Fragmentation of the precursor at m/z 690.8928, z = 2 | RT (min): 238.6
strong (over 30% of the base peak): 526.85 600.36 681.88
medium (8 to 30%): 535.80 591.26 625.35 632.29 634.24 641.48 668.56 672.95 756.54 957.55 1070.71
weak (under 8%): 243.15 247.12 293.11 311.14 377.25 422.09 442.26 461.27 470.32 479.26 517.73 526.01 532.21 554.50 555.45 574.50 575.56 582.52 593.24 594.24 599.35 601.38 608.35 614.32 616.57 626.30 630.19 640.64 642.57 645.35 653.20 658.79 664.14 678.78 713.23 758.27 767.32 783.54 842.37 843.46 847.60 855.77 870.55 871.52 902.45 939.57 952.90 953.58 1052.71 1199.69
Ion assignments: 293.11 = y(2)-H2O, 311.14 = y(2), 442.26 = b(2), 555.45 = b(3), 668.56 = b(4), 681.88 = p-H2O++, 713.23 = y(6), 783.54 = b(5), 870.55 = b(6), 871.52 = b(6) isotope, 957.55 = b(7), 1052.71 = b(8)-H2O, 1070.71 = b(8), 1199.69 = b(9)
Sequence: (+229.16)-IVLLDSSLEY [very strong]
Mods: a TMT 6/10/11-plex tag on the N-terminus
Chemical formula: C61[13C]4H106N11[15N]O20
Monoisotopic mass: 1379.7751 Da
Precursor mass error: -2.9 ppm
Observed mass: 1379.771 Da

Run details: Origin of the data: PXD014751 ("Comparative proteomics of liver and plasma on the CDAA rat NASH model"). Sample source (organism): Rattus norvegicus. Sample conditions: strain: Han Wistar (RjHan:WI); time: 12 weeks on diet; diet: CDAA and CSAA animals mixed in one TMT plex. Proteins were digested with trypsin. The peptide ions were fragmented by CID; the mass spectrometer was Orbitrap Fusion Lumos. Fragments were measured at unit resolution, so match them within 0.5 m/z.